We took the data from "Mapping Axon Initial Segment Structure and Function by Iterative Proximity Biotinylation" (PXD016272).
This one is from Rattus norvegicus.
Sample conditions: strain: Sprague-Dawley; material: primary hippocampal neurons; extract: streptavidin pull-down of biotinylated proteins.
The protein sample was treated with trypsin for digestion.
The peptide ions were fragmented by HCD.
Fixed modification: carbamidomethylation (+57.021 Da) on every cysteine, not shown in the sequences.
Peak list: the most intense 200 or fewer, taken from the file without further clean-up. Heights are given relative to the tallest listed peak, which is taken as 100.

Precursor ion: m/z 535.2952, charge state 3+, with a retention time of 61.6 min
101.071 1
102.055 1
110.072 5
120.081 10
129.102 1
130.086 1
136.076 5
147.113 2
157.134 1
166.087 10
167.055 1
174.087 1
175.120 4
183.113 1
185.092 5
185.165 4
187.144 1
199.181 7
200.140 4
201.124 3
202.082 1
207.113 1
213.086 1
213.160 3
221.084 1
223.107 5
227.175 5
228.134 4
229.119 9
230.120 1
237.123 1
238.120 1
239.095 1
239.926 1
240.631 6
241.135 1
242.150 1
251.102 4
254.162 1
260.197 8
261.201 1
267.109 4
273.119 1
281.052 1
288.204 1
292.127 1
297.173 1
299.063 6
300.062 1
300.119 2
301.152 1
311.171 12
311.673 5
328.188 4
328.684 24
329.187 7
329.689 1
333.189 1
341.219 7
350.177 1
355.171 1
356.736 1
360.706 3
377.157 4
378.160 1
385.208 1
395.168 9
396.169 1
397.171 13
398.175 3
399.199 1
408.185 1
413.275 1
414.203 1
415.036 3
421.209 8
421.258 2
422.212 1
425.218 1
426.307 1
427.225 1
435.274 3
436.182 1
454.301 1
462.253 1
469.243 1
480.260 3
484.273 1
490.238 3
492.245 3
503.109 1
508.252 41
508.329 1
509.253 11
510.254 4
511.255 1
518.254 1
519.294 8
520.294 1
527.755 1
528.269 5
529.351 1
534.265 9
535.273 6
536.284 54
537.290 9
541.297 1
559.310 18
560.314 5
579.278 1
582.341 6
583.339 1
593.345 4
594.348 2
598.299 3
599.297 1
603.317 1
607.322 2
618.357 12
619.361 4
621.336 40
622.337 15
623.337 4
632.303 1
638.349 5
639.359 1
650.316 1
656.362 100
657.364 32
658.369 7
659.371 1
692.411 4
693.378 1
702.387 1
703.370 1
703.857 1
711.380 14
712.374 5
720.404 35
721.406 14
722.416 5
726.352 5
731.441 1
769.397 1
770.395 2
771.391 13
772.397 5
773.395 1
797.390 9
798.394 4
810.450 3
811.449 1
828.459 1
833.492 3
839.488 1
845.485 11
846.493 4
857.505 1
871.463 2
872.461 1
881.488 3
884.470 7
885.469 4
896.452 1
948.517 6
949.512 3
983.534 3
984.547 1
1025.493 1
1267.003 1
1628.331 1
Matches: {"HEQILVLDPPSDLK": "99%"}
Modifications: none
Theoretical neutral mass: 1602.8617 Da
Share of listed intensity explained: 63%
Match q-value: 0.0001
Organism: Rattus norvegicus
Neutral mass: 1602.864 Da
Residues the ladder does not order: H1-E2, S11-D12
Identified fragments: imm Q (101.071), imm E (102.055), imm H (110.072), y1-H2O+ (129.102), y1-NH3+ (130.086), y1+ (147.113), internal PS (185.092), internal LV-CO (185.165), internal IL-CO (199.181), internal LD-CO (201.124), internal DP (213.086), internal LV (213.160), internal IL (227.175), internal LD (229.119), internal LD 13C (230.120), internal QI (242.150), y2+ (260.197), y2+ 13C (261.201), b2+ (267.109), internal PSD (300.119), b5++ (311.171), b5++ 13C (311.673), internal VLD (328.188), y6++ (328.684), y6++ 13C (329.187), y6++ 13C2 (329.689), b6++ (360.706), b3-H2O+ (377.157), b3-H2O+ 13C (378.160), b3+ (395.168), b3+ 13C (396.169), internal DPPS (397.171), internal DPPS 13C (398.175), internal QILV (454.301), y4+ (462.253), a4+ (480.260), internal EQIL (484.273), b4-H2O+ (490.238), b4+ (508.252), b4+ 13C (509.253), internal PPSDL (510.254), internal PPSDL 13C (511.255), y5-H2O+ (541.297), y5+ (559.310), y5+ 13C (560.314), a5+ (593.345), a5+ 13C (594.348), b5+ (621.336), b5+ 13C (622.337), b5+ 13C2 (623.337), y6-H2O+ (638.349), y6+ (656.362), y6+ 13C (657.364), y6+ 13C2 (658.369), y6+ 13C3 (659.371), a6+ (692.411), b6-H2O+ (702.387), b6+ (720.404), b6+ 13C (721.406), b6+ 13C2 (722.416), y7+ (771.391), y7+ 13C (772.397), y7+ 13C2 (773.395), b7+ (833.492), y8+ (884.470), y8+ 13C (885.469), b8+ (948.517), y9+ (983.534)